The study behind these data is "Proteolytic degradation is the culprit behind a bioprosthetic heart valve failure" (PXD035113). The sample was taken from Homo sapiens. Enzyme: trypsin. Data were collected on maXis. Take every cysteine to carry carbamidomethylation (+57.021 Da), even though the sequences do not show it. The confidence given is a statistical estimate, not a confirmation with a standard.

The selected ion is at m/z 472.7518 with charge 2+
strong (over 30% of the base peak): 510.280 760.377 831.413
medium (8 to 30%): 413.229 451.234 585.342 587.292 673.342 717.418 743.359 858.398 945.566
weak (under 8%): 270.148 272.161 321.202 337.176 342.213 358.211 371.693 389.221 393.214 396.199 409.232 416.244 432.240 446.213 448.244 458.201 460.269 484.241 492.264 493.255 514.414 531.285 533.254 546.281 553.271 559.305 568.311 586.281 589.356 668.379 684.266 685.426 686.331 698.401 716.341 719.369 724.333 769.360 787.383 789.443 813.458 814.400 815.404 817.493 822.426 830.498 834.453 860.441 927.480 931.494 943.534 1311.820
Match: LASYPHTR
ID confidence: 99%
Explained intensity: 51%
Bonds covered: 5 of 7
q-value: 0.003
From protein: Beta-1,3-N-acetylglucosaminyltransferase lunatic fringe (LFNG, Q8NES3)
Order taken from the database: H6-R8
Fragment matches: 272.161 is b3, 337.176 is y5²⁺, 396.199 is y3-NH3, 413.229 is y3, 492.264 is y4-H2O, 493.255 is y4-NH3, 510.280 is y4, 673.342 is y5, 760.377 is y6, 831.413 is y7